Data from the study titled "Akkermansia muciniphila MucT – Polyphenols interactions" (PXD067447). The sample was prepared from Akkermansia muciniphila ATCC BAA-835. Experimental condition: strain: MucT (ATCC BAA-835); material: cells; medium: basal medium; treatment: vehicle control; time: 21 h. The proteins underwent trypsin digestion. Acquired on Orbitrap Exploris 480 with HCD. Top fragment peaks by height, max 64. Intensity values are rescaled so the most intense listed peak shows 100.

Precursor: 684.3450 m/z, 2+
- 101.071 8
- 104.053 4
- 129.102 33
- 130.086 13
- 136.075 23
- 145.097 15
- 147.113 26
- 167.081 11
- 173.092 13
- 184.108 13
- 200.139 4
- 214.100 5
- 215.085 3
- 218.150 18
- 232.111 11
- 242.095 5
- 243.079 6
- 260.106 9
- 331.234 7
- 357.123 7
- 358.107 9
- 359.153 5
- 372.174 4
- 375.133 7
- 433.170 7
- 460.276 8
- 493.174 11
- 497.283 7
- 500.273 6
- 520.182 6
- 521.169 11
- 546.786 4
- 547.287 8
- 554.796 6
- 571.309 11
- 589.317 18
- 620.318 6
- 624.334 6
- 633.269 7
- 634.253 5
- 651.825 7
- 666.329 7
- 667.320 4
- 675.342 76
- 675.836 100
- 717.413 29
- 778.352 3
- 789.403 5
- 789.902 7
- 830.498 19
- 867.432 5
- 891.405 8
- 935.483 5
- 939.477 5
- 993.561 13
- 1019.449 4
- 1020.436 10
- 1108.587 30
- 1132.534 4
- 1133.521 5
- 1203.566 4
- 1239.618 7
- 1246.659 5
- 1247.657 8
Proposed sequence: QMDYLKEELAK (confidence 99%)
Modified residues: none | Calculated monoisotopic mass: 1366.6803 Da | Share of listed intensity explained: 77% | Bonds covered: 10 of 10 | From protein: Peptidase M28 (Amuc_0134, B2ULT4) | Residues: 69-79 | Measured neutral mass: 1366.675 Da
Annotation:
a1: 101.071
imm M: 104.053
y1-H2O: 129.102
y1-NH3: 130.086
imm Y: 136.075
y1: 147.113
y2-H2O: 200.139
y2: 218.150
a2: 232.111
b2-H2O: 242.095
b2-NH3: 243.079
b2: 260.106
y3: 331.234
b3-H2O: 357.123
b3-NH3: 358.107
EEL internal: 372.174
b3: 375.133
y4: 460.276
y8++: 497.283
LKEE internal: 500.273
b4-H2O: 520.182
b4-NH3: 521.169
y9++: 554.796
y5-H2O: 571.309
y5: 589.317
y10++: 620.318
b5-H2O: 633.269
b5-NH3: 634.253
p-H2O++: 675.342
p-NH3++: 675.836
y6: 717.413
y7: 830.498
y8: 993.561
b8-H2O: 1019.449
b8-NH3: 1020.436
y9: 1108.587
b9-H2O: 1132.534
b9-NH3: 1133.521
b10-H2O: 1203.566
y10: 1239.618